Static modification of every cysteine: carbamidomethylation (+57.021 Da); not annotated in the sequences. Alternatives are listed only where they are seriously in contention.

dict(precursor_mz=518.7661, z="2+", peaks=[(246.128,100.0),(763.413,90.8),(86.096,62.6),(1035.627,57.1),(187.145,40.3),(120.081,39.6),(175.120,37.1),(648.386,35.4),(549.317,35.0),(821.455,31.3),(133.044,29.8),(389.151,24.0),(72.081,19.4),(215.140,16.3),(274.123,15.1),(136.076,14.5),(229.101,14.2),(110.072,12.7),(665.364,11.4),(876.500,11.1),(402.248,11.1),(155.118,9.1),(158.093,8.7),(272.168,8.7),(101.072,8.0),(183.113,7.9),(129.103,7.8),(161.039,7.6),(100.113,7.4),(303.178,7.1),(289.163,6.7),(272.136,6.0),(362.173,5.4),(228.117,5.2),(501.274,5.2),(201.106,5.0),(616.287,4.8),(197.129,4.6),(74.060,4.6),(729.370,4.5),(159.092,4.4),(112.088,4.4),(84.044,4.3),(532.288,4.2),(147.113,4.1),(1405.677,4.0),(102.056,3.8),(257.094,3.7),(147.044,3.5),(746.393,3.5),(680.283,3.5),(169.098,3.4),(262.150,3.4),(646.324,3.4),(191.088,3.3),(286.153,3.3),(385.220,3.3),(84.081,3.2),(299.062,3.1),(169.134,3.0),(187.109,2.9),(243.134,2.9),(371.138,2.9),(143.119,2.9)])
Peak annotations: imm V = 72.081; imm L/I = 86.096; imm R-NH3 = 112.088; imm F = 120.081; a1+ = 133.044; y1-NH3+ = 158.093; y1+ = 175.120; a2+ = 246.128; y2-NH3+ = 272.136; b2+ = 274.123; y2+ = 289.163; int DVF = 362.173; b3-H2O+ = 371.138; y3-NH3+ = 385.220; b3+ = 389.151; y3+ = 402.248; y4-NH3+ = 532.288; y4+ = 549.317; y5+ = 648.386; y6-NH3+ = 746.393; y6+ = 763.413; y7+ = 876.500
Top candidate: CLDVFLNR
Probability correct: 99%
Other possibilities: none
Calculated monoisotopic mass: 1035.5172 Da
Error: +0.5 ppm
Intensity explained: 61%
Protein: D-lactate dehydrogenase (ldhA, A0ABY3Z962)
Protein positions: 28-35

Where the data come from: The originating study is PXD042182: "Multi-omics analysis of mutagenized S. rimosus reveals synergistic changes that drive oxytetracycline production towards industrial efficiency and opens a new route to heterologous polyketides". Species of origin: Streptomyces rimosus subsp. rimosus. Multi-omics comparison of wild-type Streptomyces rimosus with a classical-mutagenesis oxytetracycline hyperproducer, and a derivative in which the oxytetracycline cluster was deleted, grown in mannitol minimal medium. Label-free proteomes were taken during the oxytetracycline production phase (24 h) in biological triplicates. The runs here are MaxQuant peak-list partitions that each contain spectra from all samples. Experimental condition: material: cells. The protease here was trypsin. MS instrument: Q Exactive HF. Fragment peaks have been charge-reduced to 1+ wherever their charge could be determined.